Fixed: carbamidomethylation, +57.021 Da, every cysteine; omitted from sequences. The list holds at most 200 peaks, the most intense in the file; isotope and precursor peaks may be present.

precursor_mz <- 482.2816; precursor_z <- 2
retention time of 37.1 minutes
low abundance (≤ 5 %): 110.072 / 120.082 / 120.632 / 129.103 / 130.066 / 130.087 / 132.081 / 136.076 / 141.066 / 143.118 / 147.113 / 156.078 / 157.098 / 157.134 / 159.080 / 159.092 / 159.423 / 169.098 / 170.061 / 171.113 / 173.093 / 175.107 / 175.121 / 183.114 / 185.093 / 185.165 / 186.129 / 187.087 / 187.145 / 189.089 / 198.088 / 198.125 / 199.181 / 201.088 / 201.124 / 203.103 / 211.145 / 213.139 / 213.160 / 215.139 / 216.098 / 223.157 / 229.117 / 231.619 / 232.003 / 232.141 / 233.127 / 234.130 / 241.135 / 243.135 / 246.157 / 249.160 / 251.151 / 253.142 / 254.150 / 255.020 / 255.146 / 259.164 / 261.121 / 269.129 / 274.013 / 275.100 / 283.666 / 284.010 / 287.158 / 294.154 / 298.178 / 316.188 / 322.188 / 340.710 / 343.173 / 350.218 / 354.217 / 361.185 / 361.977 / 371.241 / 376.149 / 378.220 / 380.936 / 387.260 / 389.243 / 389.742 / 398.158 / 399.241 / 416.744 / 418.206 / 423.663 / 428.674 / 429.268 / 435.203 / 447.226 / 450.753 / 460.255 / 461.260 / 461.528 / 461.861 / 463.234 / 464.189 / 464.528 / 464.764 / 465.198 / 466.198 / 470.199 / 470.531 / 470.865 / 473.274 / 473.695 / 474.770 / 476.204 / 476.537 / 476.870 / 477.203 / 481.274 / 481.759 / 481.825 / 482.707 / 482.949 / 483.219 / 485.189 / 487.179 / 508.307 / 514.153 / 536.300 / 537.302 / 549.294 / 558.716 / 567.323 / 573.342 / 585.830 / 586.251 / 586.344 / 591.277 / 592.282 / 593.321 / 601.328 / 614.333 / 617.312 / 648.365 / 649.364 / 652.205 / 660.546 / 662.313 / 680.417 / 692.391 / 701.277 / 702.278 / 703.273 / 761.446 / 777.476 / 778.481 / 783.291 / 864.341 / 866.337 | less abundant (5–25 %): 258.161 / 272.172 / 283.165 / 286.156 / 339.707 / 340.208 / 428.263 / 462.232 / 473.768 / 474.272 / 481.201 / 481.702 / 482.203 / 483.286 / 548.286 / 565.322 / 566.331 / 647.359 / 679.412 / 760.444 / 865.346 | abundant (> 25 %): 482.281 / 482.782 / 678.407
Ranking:
  WVLHGVPR, probability 99%
Mods: none; Elemental formula: C46H70N14O9; Calculated mass: 962.5450 Da; Error: +3.8 ppm; Matched intensity: 69%; Bonds covered: 7 of 7; From protein: Adenylate kinase 8 (AK8, Q96MA6); Protein positions: 350-357; Protein's organism: Homo sapiens; Observed mass: 962.549 Da
Peak labels: 482.281 -> precursor++, 482.782 -> precursor++ isotope, 678.407 -> y6, 565.322 -> y5, 339.707 -> y6++, 258.161 -> a2, 428.263 -> y4, 473.768 -> precursor-NH3++, 483.286 -> precursor++ 2nd isotope, 286.156 -> b2, 283.165 -> y5++, 679.412 -> y6 isotope, 474.272 -> precursor-NH3++ isotope, 340.208 -> y6++ isotope, 760.444 -> y7-NH3, 272.172 -> y2, 283.666 -> y5++ isotope, 777.476 -> y7, 389.243 -> y7++, 129.103 -> int. GV-CO, 159.092 -> immonium W, 429.268 -> y4 isotope, 175.121 -> y1, 110.072 -> immonium H, 761.446 -> y7-NH3 isotope, 251.151 -> int. LH, 185.165 -> int. VL-CO, 287.158 -> b2 isotope, 536.300 -> b4, 692.391 -> b6, 778.481 -> y7 isotope, 213.160 -> int. VL, 259.164 -> a2 isotope, 340.710 -> y6++ 2nd isotope, 399.241 -> b3, 680.417 -> y6 2nd isotope, 508.307 -> a4, 255.146 -> y2-NH3, 473.274 -> precursor-H2O++, 474.770 -> precursor-NH3++ 2nd isotope, 371.241 -> y3, 389.742 -> y7++ isotope, 537.302 -> b4 isotope, 157.098 -> int. GV, 593.321 -> b5, 354.217 -> y3-NH3, 350.218 -> int. VLH, 223.157 -> int. LH-CO, 254.150 -> int. GVP

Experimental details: This one is from Homo sapiens. The spectra were recorded with HCD fragmentation.